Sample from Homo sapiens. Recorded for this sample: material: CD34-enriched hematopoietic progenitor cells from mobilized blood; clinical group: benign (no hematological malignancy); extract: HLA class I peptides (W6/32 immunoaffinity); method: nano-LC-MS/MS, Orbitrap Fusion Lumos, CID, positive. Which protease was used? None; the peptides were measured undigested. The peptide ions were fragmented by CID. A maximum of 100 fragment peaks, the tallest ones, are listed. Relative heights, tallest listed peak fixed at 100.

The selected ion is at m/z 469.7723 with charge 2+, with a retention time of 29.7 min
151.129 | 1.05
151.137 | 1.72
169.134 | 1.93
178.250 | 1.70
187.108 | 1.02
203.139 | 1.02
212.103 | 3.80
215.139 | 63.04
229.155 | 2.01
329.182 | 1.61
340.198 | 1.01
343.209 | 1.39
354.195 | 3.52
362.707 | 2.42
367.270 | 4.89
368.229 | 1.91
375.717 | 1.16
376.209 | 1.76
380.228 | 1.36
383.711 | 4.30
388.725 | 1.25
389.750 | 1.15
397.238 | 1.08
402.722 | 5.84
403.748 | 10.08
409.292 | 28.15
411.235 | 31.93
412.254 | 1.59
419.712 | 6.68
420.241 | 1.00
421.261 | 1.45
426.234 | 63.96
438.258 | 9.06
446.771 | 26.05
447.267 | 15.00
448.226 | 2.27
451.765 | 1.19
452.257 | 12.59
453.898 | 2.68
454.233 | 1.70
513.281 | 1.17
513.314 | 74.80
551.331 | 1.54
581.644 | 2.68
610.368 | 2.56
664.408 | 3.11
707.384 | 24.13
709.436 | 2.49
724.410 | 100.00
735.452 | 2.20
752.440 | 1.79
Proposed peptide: SVRAVPNPV
Est. probability: 95%
Elemental formula: C41H71N13O12 | Calculated monoisotopic mass: 937.5345 Da | Error: -4.8 ppm | Explained intensity: 70% | Cleavages seen: 6 of 8 | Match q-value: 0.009 | Protein match: Polyadenylate-binding protein 1 (PABPC1, P11940) | Position in protein: 388-396 | Species: Homo sapiens
Fragment matches:
215.14 → y2
329.18 → y3
426.23 → y4
752.44 → y7
187.11 → b2
343.21 → b3
513.31 → b5
610.37 → b6
724.41 → b7
362.71 → b7^2+
411.24 → b8^2+
707.38 → b7-17
354.20 → b7-17^2+
402.72 → b8-17^2+
212.10 → int. PN